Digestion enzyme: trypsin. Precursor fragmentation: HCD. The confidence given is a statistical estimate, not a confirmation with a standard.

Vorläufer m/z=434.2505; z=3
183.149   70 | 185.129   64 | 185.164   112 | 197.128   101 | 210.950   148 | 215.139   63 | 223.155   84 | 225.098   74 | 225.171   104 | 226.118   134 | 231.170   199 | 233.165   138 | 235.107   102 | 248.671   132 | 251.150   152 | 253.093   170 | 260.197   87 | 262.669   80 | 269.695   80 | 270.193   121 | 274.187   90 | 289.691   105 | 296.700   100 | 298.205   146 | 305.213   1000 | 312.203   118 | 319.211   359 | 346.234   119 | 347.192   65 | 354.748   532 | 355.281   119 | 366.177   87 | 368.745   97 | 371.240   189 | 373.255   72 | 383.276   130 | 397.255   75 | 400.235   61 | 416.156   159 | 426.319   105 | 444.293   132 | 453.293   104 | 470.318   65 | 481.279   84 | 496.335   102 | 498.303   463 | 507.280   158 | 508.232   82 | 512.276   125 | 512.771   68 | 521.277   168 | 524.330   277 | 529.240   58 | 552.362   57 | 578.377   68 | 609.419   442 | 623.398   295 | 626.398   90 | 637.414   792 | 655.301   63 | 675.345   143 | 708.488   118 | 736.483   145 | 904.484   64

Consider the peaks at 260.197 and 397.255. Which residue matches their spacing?
The observed gap, 137.058, agrees with the residue mass of histidine (H), 137.059.

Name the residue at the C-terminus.
That is lysine (K).

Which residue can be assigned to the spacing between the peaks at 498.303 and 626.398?
gap=128.095; residue=lysine (K); residue mass=128.095

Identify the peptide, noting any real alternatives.
1. RLLDKYDHLK (very high)

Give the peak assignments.
260.197 (y2); 397.255 (y3); 675.345 (y5); 270.193 (b2); 383.276 (b3); 498.303 (b4); 626.398 (b5); 904.484 (b7); 521.277 (b8(2+)); 481.279 (b4-17); 355.281 (a3)

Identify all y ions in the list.
y2, y3 and y5.